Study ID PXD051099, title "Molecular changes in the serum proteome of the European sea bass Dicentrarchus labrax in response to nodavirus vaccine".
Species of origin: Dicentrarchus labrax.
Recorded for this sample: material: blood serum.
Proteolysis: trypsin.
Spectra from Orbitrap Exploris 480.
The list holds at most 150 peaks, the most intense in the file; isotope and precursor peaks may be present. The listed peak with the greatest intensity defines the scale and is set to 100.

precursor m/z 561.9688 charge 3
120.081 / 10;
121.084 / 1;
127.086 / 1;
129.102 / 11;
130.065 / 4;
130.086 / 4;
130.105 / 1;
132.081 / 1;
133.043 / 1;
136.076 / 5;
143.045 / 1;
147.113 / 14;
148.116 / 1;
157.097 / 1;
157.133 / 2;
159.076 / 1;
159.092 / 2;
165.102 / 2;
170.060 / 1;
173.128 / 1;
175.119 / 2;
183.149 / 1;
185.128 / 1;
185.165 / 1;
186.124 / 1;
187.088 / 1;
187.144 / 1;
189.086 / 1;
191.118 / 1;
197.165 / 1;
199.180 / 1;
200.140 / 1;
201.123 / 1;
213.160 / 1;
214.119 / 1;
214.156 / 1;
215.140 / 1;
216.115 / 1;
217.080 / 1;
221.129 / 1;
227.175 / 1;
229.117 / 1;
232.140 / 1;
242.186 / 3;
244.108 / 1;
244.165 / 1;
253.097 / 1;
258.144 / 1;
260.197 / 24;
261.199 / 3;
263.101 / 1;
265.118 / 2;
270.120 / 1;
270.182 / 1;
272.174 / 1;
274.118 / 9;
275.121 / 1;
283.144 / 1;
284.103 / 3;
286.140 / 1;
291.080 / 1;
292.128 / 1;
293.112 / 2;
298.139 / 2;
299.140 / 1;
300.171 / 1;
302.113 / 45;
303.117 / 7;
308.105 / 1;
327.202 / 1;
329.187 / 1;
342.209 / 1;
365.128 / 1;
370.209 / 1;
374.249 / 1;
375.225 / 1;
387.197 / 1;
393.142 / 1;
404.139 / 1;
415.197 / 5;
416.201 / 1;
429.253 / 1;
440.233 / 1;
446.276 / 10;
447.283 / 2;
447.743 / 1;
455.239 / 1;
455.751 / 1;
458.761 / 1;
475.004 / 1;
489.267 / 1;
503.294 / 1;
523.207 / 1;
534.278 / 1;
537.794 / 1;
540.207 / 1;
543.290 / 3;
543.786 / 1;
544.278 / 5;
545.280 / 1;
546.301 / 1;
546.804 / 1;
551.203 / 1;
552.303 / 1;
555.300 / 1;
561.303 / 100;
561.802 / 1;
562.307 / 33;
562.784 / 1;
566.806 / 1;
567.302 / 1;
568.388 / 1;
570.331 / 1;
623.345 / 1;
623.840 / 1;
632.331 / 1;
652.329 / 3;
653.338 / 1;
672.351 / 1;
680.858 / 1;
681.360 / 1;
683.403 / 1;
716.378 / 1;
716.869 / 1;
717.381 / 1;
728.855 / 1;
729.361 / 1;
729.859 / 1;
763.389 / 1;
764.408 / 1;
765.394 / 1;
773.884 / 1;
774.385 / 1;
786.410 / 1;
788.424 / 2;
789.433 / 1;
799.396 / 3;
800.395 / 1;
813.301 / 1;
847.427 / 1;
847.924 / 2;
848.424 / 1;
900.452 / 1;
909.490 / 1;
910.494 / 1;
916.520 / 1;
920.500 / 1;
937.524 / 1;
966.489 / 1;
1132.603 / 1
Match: LKNVIDTTFYNDIK
Confidence: high, 99%
Other contenders: none found
Molecular formula: C77H122N18O24
Precursor error: -2.0 ppm
Explained intensity: 22%
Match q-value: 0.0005
Precursor neutral mass: 1682.885 Da
Interpreted peaks: y2 (260.197) | y1 (147.113) | y1-H2O (129.102) | imm(F) (120.081) | imm(Y) (136.076) | y1-NH3 (130.086) | b2 (242.186) | y2 13C (261.199) | y5 (652.329) | y6 (799.396) | y4 (489.267) | int(YND) (393.142) | y6 13C (800.395) | y5 13C (653.338) | y1 13C (148.116) | int(FYND) (540.207) | y7 (900.452) | y1-H2O 13C (130.105) | imm(F) 13C (121.084) | y3 (375.225) | int(NVI) (327.202) | b6++ (342.209) | b6 (683.403)